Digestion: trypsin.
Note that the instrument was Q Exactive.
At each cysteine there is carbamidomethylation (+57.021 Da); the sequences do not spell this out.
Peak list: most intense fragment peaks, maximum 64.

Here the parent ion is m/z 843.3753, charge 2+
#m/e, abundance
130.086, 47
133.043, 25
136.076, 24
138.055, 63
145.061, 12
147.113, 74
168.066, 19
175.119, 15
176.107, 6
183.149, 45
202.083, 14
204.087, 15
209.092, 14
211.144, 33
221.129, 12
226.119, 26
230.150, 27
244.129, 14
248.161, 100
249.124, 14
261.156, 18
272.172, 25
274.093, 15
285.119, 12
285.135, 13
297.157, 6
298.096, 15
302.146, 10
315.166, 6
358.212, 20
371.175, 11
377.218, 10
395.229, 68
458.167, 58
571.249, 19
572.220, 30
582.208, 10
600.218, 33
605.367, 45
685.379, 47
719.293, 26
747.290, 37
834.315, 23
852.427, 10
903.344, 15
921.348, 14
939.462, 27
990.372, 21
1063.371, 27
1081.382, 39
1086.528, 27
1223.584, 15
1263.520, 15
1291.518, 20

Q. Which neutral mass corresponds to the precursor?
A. 1684.736 Da, which is the difference m/z − 1.00728 multiplied by 2.

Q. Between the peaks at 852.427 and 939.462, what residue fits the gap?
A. The gap amounts to 87.035; the matching residue is serine (S) at residue mass 87.032.

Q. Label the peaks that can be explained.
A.
- 147.11: y1
- 248.16: y2
- 395.23: y3
- 605.37: y5
- 852.43: y7
- 939.46: y8
- 1086.53: y9
- 1223.58: y10
- 145.06: b2
- 202.08: b3
- 600.22: b6
- 747.29: b7
- 834.32: b8
- 921.35: b9
- 1081.38: b10
- 1291.52: b12
- 130.09: y1-NH3
- 230.15: y2-H2O
- 377.22: y3-H2O
- 285.12: b4-H2O
- 582.21: b6-H2O
- 903.34: b9-H2O
- 1063.37: b10-H2O
- 572.22: a6
- 719.29: a7
- 1263.52: a12
- 183.15: internal PL-CO
- 211.14: internal PL
- 221.13: internal FT-CO
- 249.12: internal FT
- 285.14: internal HF
- 298.10: internal CH
- 358.21: internal PLF
- 371.18: internal CPL
- 133.04: imm(C(cam))

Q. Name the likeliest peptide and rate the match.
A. SGGTCHFSSCPLFTK
ID confidence: 99%
Could also be: none close